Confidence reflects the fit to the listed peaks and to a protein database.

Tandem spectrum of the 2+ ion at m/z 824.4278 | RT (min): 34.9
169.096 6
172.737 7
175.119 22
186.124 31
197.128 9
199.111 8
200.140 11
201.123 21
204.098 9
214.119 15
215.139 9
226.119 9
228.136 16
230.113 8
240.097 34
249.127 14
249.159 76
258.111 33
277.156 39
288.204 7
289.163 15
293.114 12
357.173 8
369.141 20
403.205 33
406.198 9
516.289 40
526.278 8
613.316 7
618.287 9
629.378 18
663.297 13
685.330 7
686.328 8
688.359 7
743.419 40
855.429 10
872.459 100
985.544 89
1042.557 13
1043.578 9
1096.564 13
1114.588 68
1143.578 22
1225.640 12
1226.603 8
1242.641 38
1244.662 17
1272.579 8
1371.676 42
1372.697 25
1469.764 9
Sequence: LYEQEIENILNNR
P(correct): 0.90
Other contenders: n/a
Matched intensity: 65%; Backbone bonds with an ion: 11 of 12; Measured neutral mass: 1646.841 Da
Fragment annotation: y1 at 175.12; y2 at 289.16; y3 at 403.21; y4 at 516.29; y5 at 629.38; y6 at 743.42; y7 at 872.46; y8 at 985.54; y9 at 1114.59; y10 at 1242.64; b2 at 277.16; b3 at 406.20; b5 at 663.30; y7-NH3 at 855.43; y10-NH3 2+ at 613.32; a2 at 249.16; internal-NI-CO at 200.14; internal-NI at 228.14; internal-EQ-CO at 230.11; internal-EQ-H2O at 240.10; internal-EQ at 258.11; internal-YE at 293.11

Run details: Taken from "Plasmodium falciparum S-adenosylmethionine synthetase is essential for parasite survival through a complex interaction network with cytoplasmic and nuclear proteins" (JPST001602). Conditions of this sample: organism: Plasmodium falciparum; strain: NF54; extract: streptavidin pull-down of biotinylated proteins; method: nanoLC-MS/MS Orbitrap Exploris 480 DDA positive mode. Enzyme: trypsin. Fragment ions were generated by HCD.